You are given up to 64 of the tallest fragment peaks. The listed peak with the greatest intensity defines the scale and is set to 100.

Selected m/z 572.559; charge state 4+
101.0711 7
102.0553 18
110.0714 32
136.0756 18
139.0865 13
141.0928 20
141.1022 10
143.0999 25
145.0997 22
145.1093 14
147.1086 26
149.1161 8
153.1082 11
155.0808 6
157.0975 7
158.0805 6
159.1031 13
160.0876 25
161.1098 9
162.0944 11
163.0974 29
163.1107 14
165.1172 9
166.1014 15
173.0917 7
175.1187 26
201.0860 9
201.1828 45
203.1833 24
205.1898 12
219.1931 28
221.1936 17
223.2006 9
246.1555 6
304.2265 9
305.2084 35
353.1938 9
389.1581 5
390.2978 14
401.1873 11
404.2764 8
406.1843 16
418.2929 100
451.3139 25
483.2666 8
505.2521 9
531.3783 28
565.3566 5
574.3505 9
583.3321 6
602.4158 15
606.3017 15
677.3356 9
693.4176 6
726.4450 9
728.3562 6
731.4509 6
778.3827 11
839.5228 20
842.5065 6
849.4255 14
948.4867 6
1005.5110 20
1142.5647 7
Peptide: [iTRAQ8plex]-IIAETGAGQHGVATATVC[Carbamidomethyl]AR (99%)
PTMs: an iTRAQ 8-plex tag on the N-terminus and carbamidomethylation on C18 | Chemical formula: C89[13C]7H163N30[15N]O31S | Cleavages seen: 16 of 19 | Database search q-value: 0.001 | Protein: Tryptophan synthase beta chain (trpB, B0JWC0) | Protein positions: 127-146 | Observed mass: 2286.207 Da | Order not shown by the fragments: G6-Q9
Peak identities: 101.0711: Imm-Q, 102.0553: Imm-E, 110.0714: Imm-H, 175.1187: y1, 246.1555: y2, 305.2084: tag ion, 389.1581: y3-NH3, 390.2978: a1, 406.1843: y3, 418.2929: b1, 505.2521: y4, 531.3783: b2, 602.4158: b3, 606.3017: y5, 677.3356: y6, 728.3562: y15 2+, 731.4509: b4, 778.3827: y7, 849.4255: y8, 948.4867: y9, 1005.5110: y10, 1142.5647: y11

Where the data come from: The sample material stems from Microcystis aeruginosa. Recorded for this sample: strain: FACHB-905; material: cells; medium: BG-11 with varied phosphorus; time: 7 days; mixed conditions: phosphorus 5.4 mg/L (2 replicates), 0.054 mg/L (3 replicates), 0 mg/L (3 replicates); fraction: SCX fraction 10. The peptides result from digestion with trypsin. Mass spectrometer Q Exactive HF, fragmentation HCD.